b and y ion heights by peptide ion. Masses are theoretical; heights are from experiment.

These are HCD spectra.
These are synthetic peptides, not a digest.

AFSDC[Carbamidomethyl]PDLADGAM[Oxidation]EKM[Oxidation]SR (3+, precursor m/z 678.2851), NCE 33
```text
(175.119; 86) "y_1"
(219.113; 555) "b_2"
(262.151; 70) "y_2"
(306.145; 111) "b_3"
(407.183; 19) "y_6(2+)"
(409.186; 81) "y_3"
(421.172; 73) "b_4"
(471.213; 155) "y_8(2+)"
(528.726; 87) "y_9(2+)"
(537.281; 113) "y_4"
(564.245; 192) "y_10(2+)"
(620.787; 239) "y_11(2+)"
(666.324; 88) "y_5"
(726.827; 999) "y_13(2+)"
(806.842; 226) "y_14(2+)"
(864.355; 89) "y_15(2+)"
(907.871; 215) "y_16(2+)"
(941.418; 273) "y_8"
(1056.445; 267) "y_9"
(1127.482; 258) "y_10"
(1240.566; 60) "y_11"
(1355.593; 23) "y_12"
```

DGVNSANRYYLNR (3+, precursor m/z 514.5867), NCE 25
```text
(173.056; 39) "b_2"
(175.119; 2) "y_1"
(272.124; 62) "b_3"
(289.162; 7) "y_2"
(386.167; 12) "b_4"
(402.246; 24) "y_3"
(407.694; 2) "b_8(2+)"
(442.741; 9) "y_6(2+)"
(473.199; 2) "b_5"
(489.225; 2) "b_9(2+)"
(499.762; 41) "y_7(2+)"
(535.281; 109) "y_8(2+)"
(565.309; 20) "y_4"
(578.797; 238) "y_9(2+)"
(627.299; 141) "b_11(2+)"
(635.818; 999) "y_10(2+)"
(685.352; 79) "y_11(2+)"
(713.863; 19) "y_12(2+)"
(728.373; 12) "y_5"
```

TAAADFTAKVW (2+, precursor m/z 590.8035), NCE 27
```text
(173.092; 999) "b_2"
(205.097; 586) "y_1"
(244.129; 769) "b_3"
(304.166; 273) "y_2"
(315.166; 225) "b_4"
(376.211; 15) "y_6(2+)"
(430.193; 173) "b_5"
(432.261; 257) "y_3"
(439.224; 31) "b_9(2+)"
(469.243; 16) "y_8(2+)"
(488.759; 15) "b_10(2+)"
(503.298; 226) "y_4"
(504.761; 77) "y_9(2+)"
(577.262; 173) "b_6"
(604.345; 396) "y_5"
(678.309; 63) "b_7"
(749.346; 110) "b_8"
(751.414; 430) "y_6"
(866.441; 670) "y_7"
(877.441; 123) "b_9"
(937.478; 519) "y_8"
(976.510; 528) "b_10"
(1008.515; 709) "y_9"
(1079.552; 41) "y_10"
```

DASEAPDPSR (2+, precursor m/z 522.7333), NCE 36
```text
(175.119; 153) "y_1"
(187.071; 224) "b_2"
(274.103; 150) "b_3"
(359.204; 999) "y_3"
(571.283; 498) "y_5"
(642.321; 324) "y_6"
(858.395; 191) "y_8"
```

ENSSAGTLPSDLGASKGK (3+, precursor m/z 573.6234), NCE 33
```text
(147.113; 16) "y_1"
(204.134; 81) "y_2"
(244.093; 93) "b_2"
(274.164; 7) "y_6(2+)"
(330.706; 22) "y_7(2+)"
(331.125; 18) "b_3"
(332.229; 47) "y_3"
(388.219; 6) "y_8(2+)"
(419.261; 94) "y_4"
(480.261; 804) "y_10(2+)"
(489.194; 8) "b_5"
(490.298; 69) "y_5"
(536.803; 169) "y_11(2+)"
(547.320; 378) "y_6"
(587.327; 8) "y_12(2+)"
(615.838; 157) "y_13(2+)"
(647.263; 24) "b_7"
(651.357; 84) "y_14(2+)"
(660.404; 170) "y_7"
(694.873; 47) "y_15(2+)"
(738.389; 60) "y_16(2+)"
(760.347; 16) "b_8"
(775.431; 117) "y_8"
(795.410; 6) "y_17(2+)"
(862.463; 226) "y_9"
(959.516; 999) "y_10"
(1072.600; 53) "y_11"
(1173.647; 8) "y_12"
(1230.669; 20) "y_13"
```

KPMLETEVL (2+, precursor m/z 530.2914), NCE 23
```text
(132.102; 476) "y_1"
(231.170; 187) "y_2"
(415.210; 169) "b_7(2+)"
(464.744; 145) "b_8(2+)"
(470.280; 32) "b_4"
(599.322; 52) "b_5"
(700.370; 49) "b_6"
(829.412; 999) "b_7"
(928.481; 899) "b_8"
```

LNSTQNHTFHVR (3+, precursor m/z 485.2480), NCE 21
```text
(175.119; 26) "y_1"
(228.134; 204) "b_2"
(274.187; 4) "y_2"
(315.166; 23) "b_3"
(330.185; 9) "y_5(2+)"
(411.246; 19) "y_3"
(455.736; 45) "y_7(2+)"
(519.765; 39) "y_8(2+)"
(558.315; 13) "y_4"
(570.289; 115) "y_9(2+)"
(613.805; 999) "y_10(2+)"
(659.362; 18) "y_5"
(670.826; 572) "y_11(2+)"
(796.421; 11) "y_6"
```

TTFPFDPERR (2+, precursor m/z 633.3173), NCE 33
```text
(175.119; 381) "y_1"
(203.103; 162) "b_2"
(331.220; 262) "y_2"
(336.675; 17) "y_5(2+)"
(350.171; 23) "b_3"
(447.224; 29) "b_4"
(458.735; 532) "y_7(2+)"
(532.270; 300) "y_8(2+)"
(557.315; 999) "y_4"
(582.793; 70) "y_9(2+)"
(672.342; 29) "y_5"
(709.319; 121) "b_6"
(819.411; 20) "y_6"
(916.464; 278) "y_7"
(935.415; 22) "b_8"
(1063.532; 45) "y_8"
(1091.516; 60) "b_9"
```